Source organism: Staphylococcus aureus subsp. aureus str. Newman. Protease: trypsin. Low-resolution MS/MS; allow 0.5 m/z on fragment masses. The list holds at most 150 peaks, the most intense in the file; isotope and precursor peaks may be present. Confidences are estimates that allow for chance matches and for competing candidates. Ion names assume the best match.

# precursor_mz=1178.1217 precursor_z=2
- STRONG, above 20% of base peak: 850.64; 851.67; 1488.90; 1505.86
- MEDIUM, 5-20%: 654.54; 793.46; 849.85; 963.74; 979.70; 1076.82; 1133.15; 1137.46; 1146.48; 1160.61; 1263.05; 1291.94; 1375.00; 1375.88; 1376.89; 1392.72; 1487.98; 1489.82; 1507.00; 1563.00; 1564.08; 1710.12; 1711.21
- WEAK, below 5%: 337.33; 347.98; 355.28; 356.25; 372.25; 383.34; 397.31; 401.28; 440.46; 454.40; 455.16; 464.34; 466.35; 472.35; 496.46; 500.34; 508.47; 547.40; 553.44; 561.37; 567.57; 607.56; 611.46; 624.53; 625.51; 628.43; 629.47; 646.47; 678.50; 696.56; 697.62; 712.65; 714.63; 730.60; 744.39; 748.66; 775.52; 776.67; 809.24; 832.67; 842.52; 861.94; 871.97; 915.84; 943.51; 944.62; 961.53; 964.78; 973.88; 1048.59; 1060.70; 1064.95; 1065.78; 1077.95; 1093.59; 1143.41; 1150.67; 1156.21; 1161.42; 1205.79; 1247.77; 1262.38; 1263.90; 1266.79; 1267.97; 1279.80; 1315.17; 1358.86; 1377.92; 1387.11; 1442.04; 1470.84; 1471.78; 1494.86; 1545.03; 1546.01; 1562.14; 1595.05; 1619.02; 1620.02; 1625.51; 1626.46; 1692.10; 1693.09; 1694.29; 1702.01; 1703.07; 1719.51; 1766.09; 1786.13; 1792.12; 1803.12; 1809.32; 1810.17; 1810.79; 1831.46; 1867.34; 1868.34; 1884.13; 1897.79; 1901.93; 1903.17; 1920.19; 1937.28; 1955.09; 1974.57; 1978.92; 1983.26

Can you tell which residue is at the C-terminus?
Lysine, K.

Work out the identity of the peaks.
y5	553.44
y6	654.54
y8	850.64
y9	963.74
y10	1076.82
y11	1205.79
y12	1263.05
y13	1376.89
y15	1563.00
y16	1710.12
b6	646.47
b7	793.46
b9	979.70
b10	1093.59
b11	1150.67
b12	1279.80
b13	1392.72
b16	1702.01
y13-H2O	1358.86
y14-H2O	1487.98
y15-H2O	1545.03
y15-NH3	1546.01
b6-NH3	629.47
b7-H2O	775.52
b9-H2O	961.53
b13-NH3	1375.88
y14-NH3 or b14-NH3	1488.90
y14 or b14	1505.86
b7-H2O+i	776.67
y8+i	851.67
y9+i	964.78
y10+i	1077.95
y12+i	1263.90
y13+i	1377.92
y15+i	1564.08
b16+i	1703.07
y16+i	1711.21

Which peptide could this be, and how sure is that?
IGM[Oxidation]TQVFGENGELIPVTVVEAK[Label:13C(6)15N(2)]
Certainty: 0.99